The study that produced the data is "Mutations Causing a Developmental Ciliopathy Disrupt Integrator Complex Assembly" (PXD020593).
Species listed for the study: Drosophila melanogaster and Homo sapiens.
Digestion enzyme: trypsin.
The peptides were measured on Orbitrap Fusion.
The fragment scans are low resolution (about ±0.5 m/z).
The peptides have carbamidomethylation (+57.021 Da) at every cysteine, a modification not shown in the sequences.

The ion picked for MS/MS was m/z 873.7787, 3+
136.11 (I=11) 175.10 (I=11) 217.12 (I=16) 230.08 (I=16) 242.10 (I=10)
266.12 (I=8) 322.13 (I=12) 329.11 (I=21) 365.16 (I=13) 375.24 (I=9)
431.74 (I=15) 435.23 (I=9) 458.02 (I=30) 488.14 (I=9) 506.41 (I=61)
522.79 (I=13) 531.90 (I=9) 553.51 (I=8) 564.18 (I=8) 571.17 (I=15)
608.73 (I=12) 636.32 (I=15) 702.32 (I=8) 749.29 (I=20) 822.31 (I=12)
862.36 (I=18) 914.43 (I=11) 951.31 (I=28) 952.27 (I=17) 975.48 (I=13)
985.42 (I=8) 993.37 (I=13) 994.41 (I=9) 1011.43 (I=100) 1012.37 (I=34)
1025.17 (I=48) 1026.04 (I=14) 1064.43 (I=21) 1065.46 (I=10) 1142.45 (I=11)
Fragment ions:
Imm-Y 136.11
y(1) 175.10
b(2) 230.08
y(2) 322.13
b(3) 329.11
y(3) 435.23
b(4) 458.02
y(4) 564.18
b(5) 571.17
y(6) 822.31
y(7) 951.31
y(7) isotope 952.27
y(18) 2+ 1025.17
y(8) 1064.43
y(8) isotope 1065.46
Peptide matches:
1. NDVELPPAVSSLGYLLEEEELFR, almost certain
Calculated monoisotopic mass: 2618.3116 Da; Mass error: +1.0 ppm; Share of listed intensity explained: 37%; Cleavages seen: 11 of 22; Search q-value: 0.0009; Residues the ladder does not order: N1-D2, P6-L15